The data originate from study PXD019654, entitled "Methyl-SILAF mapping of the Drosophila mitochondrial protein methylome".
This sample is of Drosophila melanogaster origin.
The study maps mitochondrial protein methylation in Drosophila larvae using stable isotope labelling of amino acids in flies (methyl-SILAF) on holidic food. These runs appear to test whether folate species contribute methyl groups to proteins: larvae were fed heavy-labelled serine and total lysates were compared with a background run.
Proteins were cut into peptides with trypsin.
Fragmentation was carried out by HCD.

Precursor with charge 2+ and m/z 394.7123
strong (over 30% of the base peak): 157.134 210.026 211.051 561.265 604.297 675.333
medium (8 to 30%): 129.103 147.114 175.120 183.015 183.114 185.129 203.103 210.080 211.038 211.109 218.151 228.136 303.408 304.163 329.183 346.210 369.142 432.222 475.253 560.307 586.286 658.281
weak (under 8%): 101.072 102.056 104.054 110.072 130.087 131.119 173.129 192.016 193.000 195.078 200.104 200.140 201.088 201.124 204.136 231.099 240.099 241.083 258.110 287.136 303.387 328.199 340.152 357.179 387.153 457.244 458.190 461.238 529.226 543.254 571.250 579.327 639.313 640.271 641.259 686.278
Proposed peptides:
1. LAEEQAK (prob. 99%)
Formula: C33H57N9O13
Monoisotopic mass: 787.4076 Da
Mass error: +3.1 ppm
Neutral mass: 787.410 Da
Ion assignments:
m/z 147.114: y1
m/z 218.151: y2
m/z 346.210: y3
m/z 475.253: y4
m/z 604.297: y5
m/z 675.333: y6
m/z 185.129: b2
m/z 129.103: y1-H2O
m/z 130.087: y1-NH3
m/z 200.140: y2-H2O
m/z 201.124: y2-NH3
m/z 328.199: y3-H2O
m/z 329.183: y3-NH3
m/z 457.244: y4-H2O
m/z 586.286: y5-H2O
m/z 157.134: a2
m/z 200.104: internal QA
m/z 201.088: internal AE
m/z 240.099: internal EQ-H2O
m/z 258.110: internal EQ
m/z 369.142: internal EEQ-H2O
m/z 387.153: internal EEQ
m/z 458.190: internal AEEQ
m/z 101.072: Imm-Q
m/z 102.056: Imm-E